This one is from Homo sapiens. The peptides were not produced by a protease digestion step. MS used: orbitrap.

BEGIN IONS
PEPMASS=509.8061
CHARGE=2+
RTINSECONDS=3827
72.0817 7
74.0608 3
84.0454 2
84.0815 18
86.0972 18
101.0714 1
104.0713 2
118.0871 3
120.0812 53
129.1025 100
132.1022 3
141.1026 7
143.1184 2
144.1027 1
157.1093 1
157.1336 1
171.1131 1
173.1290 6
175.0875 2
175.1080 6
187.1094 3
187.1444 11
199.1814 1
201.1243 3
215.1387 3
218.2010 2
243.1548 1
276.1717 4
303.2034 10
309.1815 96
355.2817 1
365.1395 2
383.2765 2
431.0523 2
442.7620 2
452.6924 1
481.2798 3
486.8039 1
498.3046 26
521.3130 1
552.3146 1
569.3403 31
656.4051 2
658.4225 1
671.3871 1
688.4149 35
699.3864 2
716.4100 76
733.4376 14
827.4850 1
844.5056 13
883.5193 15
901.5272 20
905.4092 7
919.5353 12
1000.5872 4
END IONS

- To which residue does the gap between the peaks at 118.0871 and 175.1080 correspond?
  Between the peaks lies a gap of 57.0209, matching glycine (G), for which the residue mass is 57.0215.

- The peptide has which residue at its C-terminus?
  That is valine (V).

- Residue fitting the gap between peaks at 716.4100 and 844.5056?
  The gap is 128.0956, which matches lysine (K), residue mass 128.0950.

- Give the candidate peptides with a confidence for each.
    RLIDAFKGV 99%

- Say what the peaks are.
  {"72.0817": "imm V", "84.0815": "imm K-NH3", "86.0972": "imm L/I", "118.0871": "y1", "120.0812": "imm F", "175.1080": "y2", "276.1717": "b5-H2O^2", "303.2034": "y3", "355.2817": "a3", "383.2765": "b3", "481.2798": "b4-NH3", "498.3046": "b4", "521.3130": "y5", "552.3146": "b5-NH3", "569.3403": "b5", "688.4149": "a6", "699.3864": "b6-NH3", "716.4100": "b6", "827.4850": "b7-NH3", "844.5056": "b7", "883.5193": "b8-H2O", "901.5272": "b8"}

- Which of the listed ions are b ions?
  b3, b4, b5, b6, b7 and b8.